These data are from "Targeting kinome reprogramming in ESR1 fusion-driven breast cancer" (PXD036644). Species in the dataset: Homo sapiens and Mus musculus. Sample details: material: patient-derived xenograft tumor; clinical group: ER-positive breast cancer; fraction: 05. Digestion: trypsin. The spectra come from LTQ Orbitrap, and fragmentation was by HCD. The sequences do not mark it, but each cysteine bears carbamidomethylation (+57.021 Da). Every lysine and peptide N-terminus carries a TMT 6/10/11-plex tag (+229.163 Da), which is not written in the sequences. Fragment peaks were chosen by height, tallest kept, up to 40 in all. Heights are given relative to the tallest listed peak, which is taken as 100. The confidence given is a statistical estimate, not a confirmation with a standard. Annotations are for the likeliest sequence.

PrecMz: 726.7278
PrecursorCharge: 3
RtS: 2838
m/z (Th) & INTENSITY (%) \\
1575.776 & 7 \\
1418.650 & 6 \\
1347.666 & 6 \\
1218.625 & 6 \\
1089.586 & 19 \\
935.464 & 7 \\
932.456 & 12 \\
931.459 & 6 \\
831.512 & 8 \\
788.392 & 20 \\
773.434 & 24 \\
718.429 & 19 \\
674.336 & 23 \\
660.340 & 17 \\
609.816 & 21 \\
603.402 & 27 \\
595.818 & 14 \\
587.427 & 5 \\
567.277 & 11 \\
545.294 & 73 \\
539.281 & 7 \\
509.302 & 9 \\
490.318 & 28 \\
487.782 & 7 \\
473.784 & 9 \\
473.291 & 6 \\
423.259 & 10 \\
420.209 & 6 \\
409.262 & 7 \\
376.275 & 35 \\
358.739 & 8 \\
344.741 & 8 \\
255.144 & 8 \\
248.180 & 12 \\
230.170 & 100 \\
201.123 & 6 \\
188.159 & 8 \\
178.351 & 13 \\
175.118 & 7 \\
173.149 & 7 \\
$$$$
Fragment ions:
- y1+ +K, 376.275
- y2+ +N, 490.318
- y3+ +L, 603.402
- y4+ +D, 718.429
- y5+ +L, 831.512
- b1+ +K, 587.427
- b2++ +E, 358.739
- b3++ +E, 423.259
- b4++ +E, 487.782
- b5+ +D, 1089.586
- b5++, 545.294
- b6+ +E, 1218.625
- b6++, 609.816
- b7+ +E, 1347.666
- b7++, 674.336
- b9+ +LD, 1575.776
- b9++, 788.392
- y2-NH3+, 473.291
- whole tag, 230.170
Candidate: KEEEDEELDLNK
Conf.: 99%
PTMs: only the fixed ones
Elemental formula: C85[13C]12H159N18[15N]3O34
Calculated mass: 2177.1672 Da
Error: -2.6 ppm
Order not fixed by the main ion series: none